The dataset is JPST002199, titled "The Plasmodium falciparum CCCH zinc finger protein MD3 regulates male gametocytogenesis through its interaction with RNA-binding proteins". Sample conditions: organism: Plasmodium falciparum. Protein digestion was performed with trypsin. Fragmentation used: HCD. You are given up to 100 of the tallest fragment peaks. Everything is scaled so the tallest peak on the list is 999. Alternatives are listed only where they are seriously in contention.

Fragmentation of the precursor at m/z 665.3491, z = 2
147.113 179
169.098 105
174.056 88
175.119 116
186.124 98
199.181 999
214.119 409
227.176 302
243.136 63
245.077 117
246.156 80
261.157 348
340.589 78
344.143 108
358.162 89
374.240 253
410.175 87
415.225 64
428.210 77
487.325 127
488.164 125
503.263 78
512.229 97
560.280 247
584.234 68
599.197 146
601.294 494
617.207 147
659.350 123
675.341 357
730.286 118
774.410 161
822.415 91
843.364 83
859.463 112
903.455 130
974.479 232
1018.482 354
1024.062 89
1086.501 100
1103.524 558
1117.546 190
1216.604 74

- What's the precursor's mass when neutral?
  Take the m/z, subtract 1.00728, multiply what remains by 2, and you get 1328.684 Da.

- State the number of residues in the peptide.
  Residue count: 11.

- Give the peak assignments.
  147.113	y1 +K
261.157	y2 +N
374.240	y3 +I
487.325	y4 +I
974.479	y8
1103.524	y9 +E
1216.604	y10 +L
227.176	b2 +IL
1086.501	y9-NH3
199.181	a2
243.136	internal LE
245.077	internal ED
358.162	internal LED
488.164	internal EDEN

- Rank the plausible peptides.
  ILEDENEIINK
Probability correct: 99%

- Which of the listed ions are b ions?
  b2.

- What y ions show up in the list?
  y1, y2, y3, y4, y8, y9 and y10.

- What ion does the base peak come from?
  The ion at m/z 199.181 is a2, corresponding to the first 2 residues (IL), charge 1+, minus CO.